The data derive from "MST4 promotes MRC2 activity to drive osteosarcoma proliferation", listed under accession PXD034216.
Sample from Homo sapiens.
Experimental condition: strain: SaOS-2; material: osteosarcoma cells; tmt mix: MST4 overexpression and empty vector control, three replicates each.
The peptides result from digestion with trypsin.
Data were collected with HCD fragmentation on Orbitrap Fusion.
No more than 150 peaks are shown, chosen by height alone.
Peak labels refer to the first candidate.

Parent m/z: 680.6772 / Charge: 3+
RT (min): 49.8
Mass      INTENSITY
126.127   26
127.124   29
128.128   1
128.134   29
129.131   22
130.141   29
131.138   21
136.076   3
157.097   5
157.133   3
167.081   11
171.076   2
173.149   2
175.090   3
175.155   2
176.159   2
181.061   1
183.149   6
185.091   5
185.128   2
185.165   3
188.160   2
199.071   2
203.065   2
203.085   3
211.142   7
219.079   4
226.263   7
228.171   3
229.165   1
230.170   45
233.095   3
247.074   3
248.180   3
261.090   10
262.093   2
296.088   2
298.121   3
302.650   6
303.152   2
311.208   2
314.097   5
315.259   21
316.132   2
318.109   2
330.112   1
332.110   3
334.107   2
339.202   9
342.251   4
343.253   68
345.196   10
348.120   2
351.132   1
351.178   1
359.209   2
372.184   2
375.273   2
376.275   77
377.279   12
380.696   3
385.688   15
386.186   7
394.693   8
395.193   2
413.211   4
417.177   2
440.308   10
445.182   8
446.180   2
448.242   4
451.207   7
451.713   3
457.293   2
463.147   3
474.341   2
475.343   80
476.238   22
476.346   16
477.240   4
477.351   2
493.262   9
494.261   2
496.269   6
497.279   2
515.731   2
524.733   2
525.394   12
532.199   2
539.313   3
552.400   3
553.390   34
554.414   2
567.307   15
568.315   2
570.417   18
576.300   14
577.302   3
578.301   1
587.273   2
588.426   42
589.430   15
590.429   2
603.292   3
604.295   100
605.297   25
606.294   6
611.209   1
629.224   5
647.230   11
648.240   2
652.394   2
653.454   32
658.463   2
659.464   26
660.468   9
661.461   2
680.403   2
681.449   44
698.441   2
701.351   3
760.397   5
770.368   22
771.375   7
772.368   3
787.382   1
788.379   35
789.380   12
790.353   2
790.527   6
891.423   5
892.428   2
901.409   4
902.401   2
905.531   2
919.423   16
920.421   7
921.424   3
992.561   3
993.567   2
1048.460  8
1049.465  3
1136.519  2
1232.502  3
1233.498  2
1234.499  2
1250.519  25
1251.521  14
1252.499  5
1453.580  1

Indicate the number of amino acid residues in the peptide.
Residue count: 14.

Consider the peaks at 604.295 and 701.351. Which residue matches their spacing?
The separation is 97.056, consistent with proline (P) at residue mass 97.053.

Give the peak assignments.
376.28 [y1], 475.34 [y2], 588.43 [y3], 659.46 [y4], 905.53 [y6], 992.56 [y7], 345.20 [b1], 476.24 [b2], 604.30 [b3], 701.35 [b4], 788.38 [b5], 919.42 [b6], 1048.46 [b7], 1250.52 [b9], 570.42 [y3-H2O], 587.27 [b3-NH3], 770.37 [b5-H2O], 901.41 [b6-H2O], 902.40 [b6-NH3], 1232.50 [b9-H2O], 448.24 [a2], 576.30 [a3], 891.42 [a6], 157.10 [PS-CO internal], 157.13 [AL-CO internal], 167.08 [PS-H2O internal], 175.09 [MA-CO internal], 185.09 [PS internal], 185.13 [AL internal], 203.07 [SD internal], 203.09 [MA internal], 219.08 [SM internal], 233.10 [ME-CO internal], 247.07 [DM internal], 261.09 [ME internal], 298.12 [PSM-H2O internal], 314.10 [ESD-H2O internal], 316.13 [PSM internal], 318.11 [DMA internal], 330.11 [SME-H2O internal], 332.11 [ESD internal], 334.11 [SDM internal], 348.12 [SME internal], 463.15 [MESD internal], 647.23 [PSMESD internal], 230.17 [tag ion], 126.13 [reporter ion], 127.12 [reporter ion], 128.13 [reporter ion], 128.13 [reporter ion], 129.13 [reporter ion], 130.14 [reporter ion], 131.14 [reporter ion], 262.09 [ME internal 13C], 377.28 [y1 13C], 476.35 [y2 13C], 477.24 [b2 13C], 477.35 [y2 13C2], 577.30 [a3 13C], 578.30 [a3 13C2], 589.43 [y3 13C], 590.43 [y3 13C2], 605.30 [b3 13C], 606.29 [b3 13C2], 648.24 [PSMESD internal 13C], 660.47 [y4 13C], 771.38 [b5-H2O 13C], 789.38 [b5 13C], 892.43 [a6 13C], 920.42 [b6 13C], 921.42 [b6 13C2], 993.57 [y7 13C], 1049.47 [b7 13C], 1233.50 [b9-H2O 13C], 1234.50 [b9-H2O 13C2], 1251.52 [b9 13C]

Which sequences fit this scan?
[TMT6plex]-DMQPSMESDMALVK[TMT6plex]
Estimated probability: 0.99

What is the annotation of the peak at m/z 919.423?
Peak m/z 919.423 -> b6: the first 6 residues (DMQPSM), charge 1+.

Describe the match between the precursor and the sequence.
The theoretical value, m/z 680.6787, yields a relative error of -2.2 ppm.

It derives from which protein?
Microtubule-associated protein 4 (MAP4, P27816), residues 291 to 304.

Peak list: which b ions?
b1, b2, b3, b4, b5, b6, b7 and b9.